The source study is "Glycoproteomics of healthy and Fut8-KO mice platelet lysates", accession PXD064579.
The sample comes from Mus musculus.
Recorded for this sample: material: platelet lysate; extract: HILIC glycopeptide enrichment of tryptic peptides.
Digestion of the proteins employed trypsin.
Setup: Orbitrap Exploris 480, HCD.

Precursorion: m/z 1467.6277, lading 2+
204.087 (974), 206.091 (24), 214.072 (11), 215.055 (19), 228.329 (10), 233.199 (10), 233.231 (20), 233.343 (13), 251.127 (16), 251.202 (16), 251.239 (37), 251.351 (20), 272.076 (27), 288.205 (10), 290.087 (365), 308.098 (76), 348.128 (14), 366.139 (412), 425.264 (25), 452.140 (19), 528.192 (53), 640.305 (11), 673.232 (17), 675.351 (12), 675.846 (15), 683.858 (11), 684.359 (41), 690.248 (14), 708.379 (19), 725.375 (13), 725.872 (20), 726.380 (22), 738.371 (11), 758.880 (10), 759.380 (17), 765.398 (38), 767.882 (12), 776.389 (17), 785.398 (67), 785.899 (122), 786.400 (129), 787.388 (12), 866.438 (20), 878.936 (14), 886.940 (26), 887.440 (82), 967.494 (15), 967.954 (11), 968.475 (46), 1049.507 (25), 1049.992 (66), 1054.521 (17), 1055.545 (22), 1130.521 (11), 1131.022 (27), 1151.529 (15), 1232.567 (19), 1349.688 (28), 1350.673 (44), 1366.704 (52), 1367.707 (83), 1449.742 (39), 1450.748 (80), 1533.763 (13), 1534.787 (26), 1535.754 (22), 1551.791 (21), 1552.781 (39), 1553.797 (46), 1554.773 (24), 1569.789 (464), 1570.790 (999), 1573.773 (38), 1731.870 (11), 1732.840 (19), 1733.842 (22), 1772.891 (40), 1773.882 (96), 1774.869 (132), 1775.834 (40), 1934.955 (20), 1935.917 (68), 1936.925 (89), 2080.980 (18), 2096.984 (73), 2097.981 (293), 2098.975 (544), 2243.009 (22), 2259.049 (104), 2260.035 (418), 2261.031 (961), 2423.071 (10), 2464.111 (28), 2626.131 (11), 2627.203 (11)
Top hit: VVNSTTGPGEHLR, glycosylated (about 1566 Da of glycan, composition uncertain), taking the precursor as the M+2 isotope peak [highly likely, 90%]
Measured neutral mass: 2933.241 Da
Ion assignments: 204.087: HexNAc oxonium; 288.205: y(2); 366.139: HexHexNAc oxonium; 425.264: y(3); 528.192: Hex2HexNAc oxonium; 683.858: Y0^2; 708.379: y(6); 738.371: b(8)-H2O; 765.398: y(7); 785.398: Y1^2; 785.899: Y1^2 M+1; 786.400: Y1^2 M+2; 866.438: y(8); 886.940: Y2^2; 967.494: y(9); 967.954: Y3^2; 1054.521: y(10); 1151.529: y(11)-NH3; 1366.704: Y0; 1367.707: Y0 M+1; 1569.789: Y1; 1772.891: Y2; 1934.955: Y3; 2096.984: Y4; 2259.049: Y5